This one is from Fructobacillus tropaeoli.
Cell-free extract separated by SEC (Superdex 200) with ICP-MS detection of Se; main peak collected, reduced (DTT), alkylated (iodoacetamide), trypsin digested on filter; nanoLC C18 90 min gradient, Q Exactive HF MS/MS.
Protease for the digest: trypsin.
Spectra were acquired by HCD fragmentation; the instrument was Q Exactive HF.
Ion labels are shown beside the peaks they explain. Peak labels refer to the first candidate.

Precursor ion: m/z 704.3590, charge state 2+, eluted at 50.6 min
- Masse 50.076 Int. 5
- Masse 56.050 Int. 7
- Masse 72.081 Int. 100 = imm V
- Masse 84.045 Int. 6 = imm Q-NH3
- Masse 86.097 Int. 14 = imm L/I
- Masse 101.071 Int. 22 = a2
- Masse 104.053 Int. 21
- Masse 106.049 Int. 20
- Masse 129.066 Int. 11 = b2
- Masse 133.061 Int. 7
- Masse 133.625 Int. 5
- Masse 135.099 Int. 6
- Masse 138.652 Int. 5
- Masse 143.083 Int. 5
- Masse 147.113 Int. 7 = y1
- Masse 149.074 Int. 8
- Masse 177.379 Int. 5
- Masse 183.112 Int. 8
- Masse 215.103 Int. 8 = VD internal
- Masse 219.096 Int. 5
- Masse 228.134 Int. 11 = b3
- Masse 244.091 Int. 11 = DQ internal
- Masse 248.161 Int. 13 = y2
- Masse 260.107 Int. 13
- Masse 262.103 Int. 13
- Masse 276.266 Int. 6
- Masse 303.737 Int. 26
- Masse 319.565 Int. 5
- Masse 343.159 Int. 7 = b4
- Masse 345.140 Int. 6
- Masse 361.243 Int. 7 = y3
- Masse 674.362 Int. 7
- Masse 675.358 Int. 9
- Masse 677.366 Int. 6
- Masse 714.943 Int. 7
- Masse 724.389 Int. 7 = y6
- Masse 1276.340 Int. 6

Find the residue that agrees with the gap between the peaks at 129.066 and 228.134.
Measured gap 99.068 versus residue mass 99.068: a match to valine (V).

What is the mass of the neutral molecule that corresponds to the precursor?
1406.703 Da, i.e. (m/z − 1.00728) × 2.

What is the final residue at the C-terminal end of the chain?
K, that is, lysine.

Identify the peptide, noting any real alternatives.
GAVDQAAADTFITK
Confidence: 0.99
Alternatives: none

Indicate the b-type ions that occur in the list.
b2, b3 and b4.